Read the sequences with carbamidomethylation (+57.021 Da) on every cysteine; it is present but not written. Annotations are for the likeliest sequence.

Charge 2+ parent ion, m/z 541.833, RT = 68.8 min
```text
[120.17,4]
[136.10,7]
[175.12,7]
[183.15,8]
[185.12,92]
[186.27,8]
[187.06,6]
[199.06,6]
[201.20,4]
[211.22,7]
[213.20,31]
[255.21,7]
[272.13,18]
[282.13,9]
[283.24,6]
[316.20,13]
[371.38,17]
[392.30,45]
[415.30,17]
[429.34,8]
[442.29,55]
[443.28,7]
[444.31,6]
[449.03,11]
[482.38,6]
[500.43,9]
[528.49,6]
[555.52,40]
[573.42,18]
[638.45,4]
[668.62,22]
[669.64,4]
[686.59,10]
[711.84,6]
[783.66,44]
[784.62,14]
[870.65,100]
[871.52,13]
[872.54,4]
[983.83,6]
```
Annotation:
392.30 → y_7 2+
783.66 → y_7
668.62 → y_6-H2O
272.13 → a_3
573.42 → y_5
784.62 → y_7 isotope
449.03 → y_8 2+
686.59 → y_6
282.13 → b_3-H2O
175.12 → y_1
983.83 → y_9
482.38 → a_5
Proposed peptide: VSLPIEVAVR (0.99)
Mods: none; Monoisotopic mass: 1081.6495 Da; Cleavages seen: 6 of 9; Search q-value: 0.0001; Measured neutral mass: 1081.651 Da

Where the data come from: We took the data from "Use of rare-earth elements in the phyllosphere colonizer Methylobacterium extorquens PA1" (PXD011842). Organism(s): Methylorubrum extorquens PA1. Sample conditions: strain: PA1; material: bacterial cells. Proteins were proteolysed with trypsin. Instrument: Orbitrap Fusion (fragmentation by HCD). MS2 resolution: low (0.5 m/z tolerance).